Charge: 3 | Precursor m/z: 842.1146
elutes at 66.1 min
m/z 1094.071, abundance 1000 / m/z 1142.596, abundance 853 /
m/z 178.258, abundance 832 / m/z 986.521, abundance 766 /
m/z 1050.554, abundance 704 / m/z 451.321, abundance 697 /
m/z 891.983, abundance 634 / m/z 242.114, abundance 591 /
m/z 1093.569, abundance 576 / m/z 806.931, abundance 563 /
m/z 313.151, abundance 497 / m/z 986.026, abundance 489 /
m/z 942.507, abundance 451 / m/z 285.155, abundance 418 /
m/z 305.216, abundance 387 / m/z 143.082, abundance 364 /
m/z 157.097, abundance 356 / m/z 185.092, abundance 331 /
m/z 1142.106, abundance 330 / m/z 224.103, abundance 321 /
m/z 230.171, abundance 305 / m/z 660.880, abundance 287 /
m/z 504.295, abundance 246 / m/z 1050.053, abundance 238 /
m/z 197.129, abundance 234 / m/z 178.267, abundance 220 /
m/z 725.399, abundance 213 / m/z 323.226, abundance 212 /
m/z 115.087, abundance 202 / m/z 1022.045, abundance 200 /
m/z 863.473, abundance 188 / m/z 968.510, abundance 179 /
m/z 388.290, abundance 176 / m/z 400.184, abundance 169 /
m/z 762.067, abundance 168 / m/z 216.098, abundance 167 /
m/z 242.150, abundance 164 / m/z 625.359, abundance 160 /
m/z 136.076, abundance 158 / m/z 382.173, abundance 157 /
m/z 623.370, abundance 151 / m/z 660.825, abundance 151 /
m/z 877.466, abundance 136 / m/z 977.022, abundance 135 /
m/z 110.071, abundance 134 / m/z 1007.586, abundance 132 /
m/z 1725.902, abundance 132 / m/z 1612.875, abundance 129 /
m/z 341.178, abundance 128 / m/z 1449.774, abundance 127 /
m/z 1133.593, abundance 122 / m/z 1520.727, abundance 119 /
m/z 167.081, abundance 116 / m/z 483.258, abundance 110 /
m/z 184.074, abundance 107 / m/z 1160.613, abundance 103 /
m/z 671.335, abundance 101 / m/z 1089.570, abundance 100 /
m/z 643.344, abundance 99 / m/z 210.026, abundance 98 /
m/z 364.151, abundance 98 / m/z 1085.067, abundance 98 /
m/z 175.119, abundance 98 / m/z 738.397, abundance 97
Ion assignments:
451.321	y1
623.370	y3
738.397	y4
1007.586	y6
504.295	y6 2+
625.359	y8 2+
660.880	y9 2+
725.399	y10 2+
806.931	y11 2+
863.473	y12 2+
891.983	y13 2+
942.507	y14 2+
986.026	y15 2+
1050.053	y17 2+
1093.569	y18 2+
1142.106	y19 2+
143.082	b2
242.150	b3
483.258	b6
877.466	y5-NH3
977.022	y15-H2O 2+
1133.593	y19-NH3 2+
115.087	a2
157.097	int PS-CO
167.081	int PS-H2O
185.092	int PS
197.129	int VP
216.098	int SGA
224.103	int PSG-H2O
242.114	int PSG
313.151	int PSGA
364.151	int YEA
400.184	int PSGAS
136.076	Imm-Y
305.216	tag ion
986.521	y15 2+ M+1
1094.071	y18 2+ M+1
ID: AAVPSGASTGIYEALELRDGDK(tmtpro)
Confidence: high, 99%
Alternative assignments: -
Mods: a TMTpro tag on K22
Molecular formula: C103[13C]7H179N27[15N]2O38
Calculated monoisotopic mass: 2523.3141 Da
Matched intensity: 66%
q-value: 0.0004
Neutral mass: 2523.322 Da
Residues the ladder does not order: L15-E16, L17-R18, G20-D21

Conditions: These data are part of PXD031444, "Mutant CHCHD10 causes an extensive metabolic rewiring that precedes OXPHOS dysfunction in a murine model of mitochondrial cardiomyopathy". Organism of origin: Mus musculus. Sample details: material: heart. Enzyme: trypsin. Instrument = Orbitrap Fusion Lumos; fragmentation = HCD.